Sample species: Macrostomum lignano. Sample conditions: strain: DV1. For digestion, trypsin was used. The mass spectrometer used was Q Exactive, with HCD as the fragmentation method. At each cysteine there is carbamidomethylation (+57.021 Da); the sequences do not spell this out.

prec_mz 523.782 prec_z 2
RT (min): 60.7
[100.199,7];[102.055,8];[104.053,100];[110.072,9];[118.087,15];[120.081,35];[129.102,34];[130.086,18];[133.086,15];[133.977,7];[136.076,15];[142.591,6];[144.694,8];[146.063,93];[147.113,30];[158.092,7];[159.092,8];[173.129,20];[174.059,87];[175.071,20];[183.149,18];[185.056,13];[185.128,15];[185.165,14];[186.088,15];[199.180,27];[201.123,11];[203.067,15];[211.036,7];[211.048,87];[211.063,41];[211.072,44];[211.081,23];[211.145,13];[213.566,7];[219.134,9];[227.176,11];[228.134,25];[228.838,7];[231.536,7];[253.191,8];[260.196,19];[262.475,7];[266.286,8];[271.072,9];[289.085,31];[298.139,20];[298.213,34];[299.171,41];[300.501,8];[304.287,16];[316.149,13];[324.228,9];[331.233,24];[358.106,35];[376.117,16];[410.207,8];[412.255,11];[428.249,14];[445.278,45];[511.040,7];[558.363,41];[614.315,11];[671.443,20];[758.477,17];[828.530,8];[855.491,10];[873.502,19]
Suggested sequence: (ac)-MDSLINALK (confident)
Modifications: acetylation on the N-terminus | Intensity explained: 64% | Backbone bonds with an ion: 8 of 8 | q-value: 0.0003 | Source protein: Signal peptidase complex subunit 1 (BOX15_Mlig028355g1, A0A267GFV3) | Measured neutral mass: 1045.549 Da
Fragment assignments:
mz,ion
104.05,imm(M)
129.10,y1-H2O
130.09,y1-NH3
146.06,a1
147.11,y1
158.09,int NA-CO
173.13,int SL-CO
174.06,b1
175.07,int DS-CO
185.06,int DS-H2O
185.13,int AL
186.09,int NA
199.18,int LI-CO
201.12,int SL
203.07,int DS
227.18,int LI
228.13,int IN
260.20,y2
271.07,b2-H2O
289.09,b2
298.14,int DSL-H2O
299.17,int INA
316.15,int DSL
331.23,y3
358.11,b3-H2O
376.12,b3
412.26,int LINA
428.25,y4-NH3
445.28,y4
558.36,y5
671.44,y6
758.48,y7
855.49,y8-H2O
873.50,y8